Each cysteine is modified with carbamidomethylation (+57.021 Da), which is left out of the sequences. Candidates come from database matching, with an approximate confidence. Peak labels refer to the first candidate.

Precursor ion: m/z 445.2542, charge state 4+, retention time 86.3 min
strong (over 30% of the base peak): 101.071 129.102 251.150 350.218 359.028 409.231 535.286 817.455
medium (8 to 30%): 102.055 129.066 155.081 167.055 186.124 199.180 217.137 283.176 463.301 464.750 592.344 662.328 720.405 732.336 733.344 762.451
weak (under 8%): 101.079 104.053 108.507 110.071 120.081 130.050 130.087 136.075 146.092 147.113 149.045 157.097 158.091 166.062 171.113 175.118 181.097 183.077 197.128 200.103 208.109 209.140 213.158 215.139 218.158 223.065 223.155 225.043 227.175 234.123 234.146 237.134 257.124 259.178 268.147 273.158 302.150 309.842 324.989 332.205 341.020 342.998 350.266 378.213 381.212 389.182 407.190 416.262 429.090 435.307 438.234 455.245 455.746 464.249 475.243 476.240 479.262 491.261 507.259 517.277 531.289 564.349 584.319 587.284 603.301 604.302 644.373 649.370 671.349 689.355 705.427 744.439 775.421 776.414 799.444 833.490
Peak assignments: Imm-Q (101.071); Imm-E (102.055); Imm-H (110.071); Imm-F (120.081); internal-GA (129.066); y1-H2O (129.102); y1-NH3 (130.087); y1 (147.113); internal-PG (155.081); internal-LG (171.113); internal-GK (186.124); internal-AQ (200.103); internal-HV-CO (209.140); internal-VI (213.158); a2 (223.155); y2 (234.146); internal-HV (237.134); b2 (251.150); internal-GAQ (257.124); y5²⁺ (268.147); y8³⁺ (273.158); internal-PGK (283.176); internal-PGF (302.150); b3-H2O (332.205); b3 (350.218); y3 (381.212); internal-PGFS (389.182); y8²⁺ (409.231); a4 (435.307); y4 (438.234); b4 (463.301); y9-NH3²⁺ (464.750); internal-HVIE (479.262); y5-H2O (517.277); y5 (535.286); a5 (564.349); internal-PGKPGF (584.319); b5 (592.344); b6 (705.427); y7 (720.405); b7-H2O (744.439); b7 (762.451); y8-H2O (799.444); y8 (817.455); b8 (833.490)
Top candidate: LHVIELGAQPGKPGFSK
Match confidence: 0.99
Modified residues: none
Chemical formula: C82H132N22O22
Calculated mass: 1776.9887 Da
Precursor mass error: -0.5 ppm
Order not shown by the fragments: L1-H2, G11-K12

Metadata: Digestion enzyme: trypsin. Run on Q Exactive.